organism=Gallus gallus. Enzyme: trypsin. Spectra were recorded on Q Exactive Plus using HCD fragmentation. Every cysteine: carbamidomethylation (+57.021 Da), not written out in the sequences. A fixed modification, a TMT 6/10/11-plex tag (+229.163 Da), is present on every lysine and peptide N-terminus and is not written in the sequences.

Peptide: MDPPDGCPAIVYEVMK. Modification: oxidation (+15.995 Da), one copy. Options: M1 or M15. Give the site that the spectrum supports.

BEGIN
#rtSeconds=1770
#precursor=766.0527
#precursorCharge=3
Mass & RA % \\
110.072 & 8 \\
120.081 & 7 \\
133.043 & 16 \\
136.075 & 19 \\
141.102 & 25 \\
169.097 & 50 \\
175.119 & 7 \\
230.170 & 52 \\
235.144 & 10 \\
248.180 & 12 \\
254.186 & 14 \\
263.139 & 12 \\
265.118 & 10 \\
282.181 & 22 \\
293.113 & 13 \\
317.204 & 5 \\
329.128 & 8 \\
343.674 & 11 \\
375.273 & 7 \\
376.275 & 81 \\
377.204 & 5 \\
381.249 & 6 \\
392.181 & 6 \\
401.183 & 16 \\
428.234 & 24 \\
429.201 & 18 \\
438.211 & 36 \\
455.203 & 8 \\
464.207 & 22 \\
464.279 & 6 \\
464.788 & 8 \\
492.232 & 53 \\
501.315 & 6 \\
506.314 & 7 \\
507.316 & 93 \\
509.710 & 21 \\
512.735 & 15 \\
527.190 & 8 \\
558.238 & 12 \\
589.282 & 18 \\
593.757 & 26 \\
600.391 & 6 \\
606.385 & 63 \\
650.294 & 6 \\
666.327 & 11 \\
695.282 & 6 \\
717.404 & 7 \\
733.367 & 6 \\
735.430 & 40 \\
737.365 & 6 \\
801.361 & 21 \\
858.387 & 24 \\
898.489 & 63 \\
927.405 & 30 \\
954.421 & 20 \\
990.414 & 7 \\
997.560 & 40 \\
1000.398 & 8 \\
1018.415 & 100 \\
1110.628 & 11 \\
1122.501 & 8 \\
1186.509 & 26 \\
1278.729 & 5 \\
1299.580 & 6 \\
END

The position is M1, as in M(ox)DPPDGCPAIVYEVMK. Judged by y2 at 507.316, y3 at 606.385 and b7 at 1018.415, the fit is to M1 and not to M15.

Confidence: 0.99
Fragment assignments: 376.275 (y1 +K) | 507.316 (y2 +M) | 606.385 (y3 +V) | 735.430 (y4 +E) | 898.489 (y5 +Y) | 997.560 (y6 +V) | 1110.628 (y7 +I) | 1278.729 (y9 +PA) | 377.204 (b1 +M(ox)) | 492.232 (b2 +D) | 589.282 (b3 +P) | 801.361 (b5 +PD) | 858.387 (b6 +G) | 1018.415 (b7 +C) | 1186.509 (b9 +PA) | 1299.580 (b10 +I) | 428.234 (b2-CH4SO) | 737.365 (b5-CH4SO) | 954.421 (b7-CH4SO) | 1000.398 (b7-H2O) | 1122.501 (b9-CH4SO) | 990.414 (a7) | 141.102 (int. PA-CO) | 169.097 (int. PA) | 235.144 (int. VY-CO) | 263.139 (int. VY) | 265.118 (int. YE-CO) | 282.181 (int. PAI) | 293.113 (int. YE) | 329.128 (int. CPA) | 381.249 (int. PAIV) | 392.181 (int. VYE) | 527.190 (int. PPDGC) | 133.043 (C(cam) immonium) | 136.075 (Y immonium) | 230.170 (whole tag)